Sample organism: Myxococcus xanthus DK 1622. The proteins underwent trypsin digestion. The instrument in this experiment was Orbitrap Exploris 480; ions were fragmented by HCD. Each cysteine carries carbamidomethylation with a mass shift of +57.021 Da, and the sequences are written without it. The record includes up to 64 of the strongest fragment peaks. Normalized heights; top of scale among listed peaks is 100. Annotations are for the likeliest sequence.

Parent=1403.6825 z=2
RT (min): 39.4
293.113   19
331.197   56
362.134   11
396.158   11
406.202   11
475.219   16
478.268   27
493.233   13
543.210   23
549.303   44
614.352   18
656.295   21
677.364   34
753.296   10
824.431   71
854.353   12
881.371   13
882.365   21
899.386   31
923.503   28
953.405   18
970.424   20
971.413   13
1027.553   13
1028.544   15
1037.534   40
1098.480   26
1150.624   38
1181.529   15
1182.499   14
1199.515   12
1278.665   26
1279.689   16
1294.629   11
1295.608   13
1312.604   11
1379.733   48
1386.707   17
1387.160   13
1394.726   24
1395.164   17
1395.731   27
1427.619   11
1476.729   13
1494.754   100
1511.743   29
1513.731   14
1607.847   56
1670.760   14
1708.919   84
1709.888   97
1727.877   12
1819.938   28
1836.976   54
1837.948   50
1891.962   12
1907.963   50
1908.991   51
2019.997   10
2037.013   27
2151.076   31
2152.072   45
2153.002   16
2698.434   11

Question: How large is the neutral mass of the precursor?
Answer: Subtract 1.00728 from the m/z and multiply the result by 2: 2805.350 Da.

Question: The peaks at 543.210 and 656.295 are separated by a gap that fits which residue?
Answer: Difference 113.085, in line with leucine or isoleucine (L/I) (residue mass 113.084).

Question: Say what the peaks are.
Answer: {"331.197": "y3+ +SPK", "478.268": "y4+ +F", "549.303": "y5+ +A", "677.364": "y6+ +Q", "824.431": "y7+ +F", "923.503": "y8+ +V", "1037.534": "y9+ +N", "1150.624": "y10+ +L", "1278.665": "y11+ +Q", "1379.733": "y12+ +T", "1494.754": "y13+ +D", "1607.847": "y14+ +L", "1708.919": "y15+ +T", "1836.976": "y16+ +Q", "1907.963": "y17+ +A", "2037.013": "y18+ +E", "2151.076": "y19+ +N", "543.210": "b4+", "656.295": "b5+ +L", "899.386": "b7+ +NE", "970.424": "b8+ +A", "1098.480": "b9+ +Q", "1199.515": "b10+ +T", "1312.604": "b11+ +L", "1427.619": "b12+ +D", "1476.729": "y13-H2O+", "1819.938": "y16-NH3+", "2019.997": "y18-NH3+", "396.158": "b3-H2O+", "753.296": "b6-NH3+", "881.371": "b7-H2O+", "882.365": "b7-NH3+", "953.405": "b8-NH3+", "1181.529": "b10-H2O+", "1182.499": "b10-NH3+", "1395.164": "parent-NH3++", "293.113": "int. YE", "493.233": "int. SYEL", "2152.072": "y19+ iso1"}

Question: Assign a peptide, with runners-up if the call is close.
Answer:
1) YSYELNEAQTLDTQLNVFQAFSPK 99%

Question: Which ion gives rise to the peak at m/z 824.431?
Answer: The ion y7+ accounts for m/z 824.431: the last 7 residues (FQAFSPK), charge 1+.

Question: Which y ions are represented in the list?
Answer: y3, y4, y5, y6, y7, y8, y9, y10, y11, y12, y13, y14, y15, y16, y17, y18 and y19.

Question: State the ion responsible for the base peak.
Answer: The peak at m/z 1494.754 comes from y13+, that is, the last 13 residues (DTQLNVFQAFSPK), charge 1+.